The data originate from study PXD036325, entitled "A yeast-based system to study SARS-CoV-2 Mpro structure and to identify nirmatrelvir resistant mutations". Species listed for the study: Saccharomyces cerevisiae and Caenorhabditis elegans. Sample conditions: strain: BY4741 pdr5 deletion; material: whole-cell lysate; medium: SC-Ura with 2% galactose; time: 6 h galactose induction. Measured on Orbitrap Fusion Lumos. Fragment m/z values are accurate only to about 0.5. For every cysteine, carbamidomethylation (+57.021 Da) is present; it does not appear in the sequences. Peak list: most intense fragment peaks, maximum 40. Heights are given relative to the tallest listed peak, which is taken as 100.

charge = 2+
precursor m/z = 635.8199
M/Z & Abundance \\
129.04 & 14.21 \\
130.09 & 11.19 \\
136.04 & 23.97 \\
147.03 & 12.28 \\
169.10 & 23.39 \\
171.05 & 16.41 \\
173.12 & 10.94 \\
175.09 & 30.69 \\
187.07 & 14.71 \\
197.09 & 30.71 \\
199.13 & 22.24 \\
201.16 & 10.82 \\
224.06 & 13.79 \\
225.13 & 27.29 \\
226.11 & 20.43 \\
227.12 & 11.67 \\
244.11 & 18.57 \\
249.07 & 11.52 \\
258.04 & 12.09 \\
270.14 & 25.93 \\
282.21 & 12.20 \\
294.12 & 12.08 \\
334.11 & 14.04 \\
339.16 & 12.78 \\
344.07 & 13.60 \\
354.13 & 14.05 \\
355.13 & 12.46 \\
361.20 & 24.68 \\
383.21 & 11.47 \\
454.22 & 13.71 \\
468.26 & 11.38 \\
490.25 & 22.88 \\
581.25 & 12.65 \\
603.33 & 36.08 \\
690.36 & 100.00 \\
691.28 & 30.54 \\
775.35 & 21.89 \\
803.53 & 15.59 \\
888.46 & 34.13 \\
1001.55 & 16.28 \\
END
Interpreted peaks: y1 = 175.09; y3 = 361.20; y4 = 490.25; y5 = 603.33; y6 = 690.36; y7 = 803.53; b2 = 225.13; b3 = 354.13; b4 = 468.26; b5 = 581.25; a2 = 197.09; y6 isotope = 691.28
Putative peptide: (-nh3)-QLENISLEGER
Match confidence: almost certain, 99%
Monoisotopic mass: 1269.6201 Da
Precursor error: +4.1 ppm
Explained intensity: 44%
Bonds covered: 8 of 10
Observed mass: 1269.625 Da